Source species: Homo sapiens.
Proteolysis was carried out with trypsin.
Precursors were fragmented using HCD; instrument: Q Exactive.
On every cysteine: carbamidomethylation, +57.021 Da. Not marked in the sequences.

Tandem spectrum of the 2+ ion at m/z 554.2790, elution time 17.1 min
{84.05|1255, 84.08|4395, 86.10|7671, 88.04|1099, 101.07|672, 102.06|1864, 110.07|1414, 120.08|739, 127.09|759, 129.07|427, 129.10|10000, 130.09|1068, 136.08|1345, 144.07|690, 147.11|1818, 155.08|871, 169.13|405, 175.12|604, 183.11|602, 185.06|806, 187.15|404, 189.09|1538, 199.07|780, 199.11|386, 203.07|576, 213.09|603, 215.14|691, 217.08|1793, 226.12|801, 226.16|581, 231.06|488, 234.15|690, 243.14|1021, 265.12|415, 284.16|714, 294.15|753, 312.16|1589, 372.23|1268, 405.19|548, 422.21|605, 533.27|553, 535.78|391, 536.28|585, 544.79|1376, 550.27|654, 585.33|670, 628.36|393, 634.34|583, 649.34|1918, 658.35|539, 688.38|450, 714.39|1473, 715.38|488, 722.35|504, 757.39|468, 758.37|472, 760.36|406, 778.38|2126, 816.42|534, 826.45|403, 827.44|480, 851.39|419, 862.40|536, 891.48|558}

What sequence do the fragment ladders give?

Precursor m/z 554.2790 at 2+ works out to 1106.543 Da neutral mass.

Beginning at water plus a proton (19.018), read the y ions from the C-terminus:
y1 147.11: +128.09 = K
y2 294.15: +147.04 = M(+15.99)
y3 422.21: +128.06 = Q
y4 550.27: +128.06 = Q
y5 649.34: +99.07 = V
y6 778.38: +129.04 = E
y7 891.48: +113.10 = L/I
Remainder from the last y ion to MH+: 216.07 = a gap that fits D + T, or E + S (order open)

Result: <216.07>LEVQQM(+15.99)K, incomplete where a mass is shown. L stands for leucine or isoleucine, which have the same mass.

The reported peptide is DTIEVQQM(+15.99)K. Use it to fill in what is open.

Gap 216.07 -> DT (216.075)
The peptide's calculated mass is 1106.528 Da.

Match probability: 99%
Fragment matches:
y1: 147.11
y2: 294.15
y3: 422.21
y4: 550.27
y5: 649.34
y6: 778.38
y7: 891.48
b2: 217.08
y1-H2O: 129.10
y1-NH3: 130.09
y3-NH3: 405.19
y6-CH4SO: 714.39
b2-H2O: 199.07
b3-H2O: 312.16
a1: 88.04
a2: 189.09
imm(E-H2O): 84.05
imm(K-NH3): 84.08
imm(L/I): 86.10
imm(Q): 101.07
imm(E): 102.06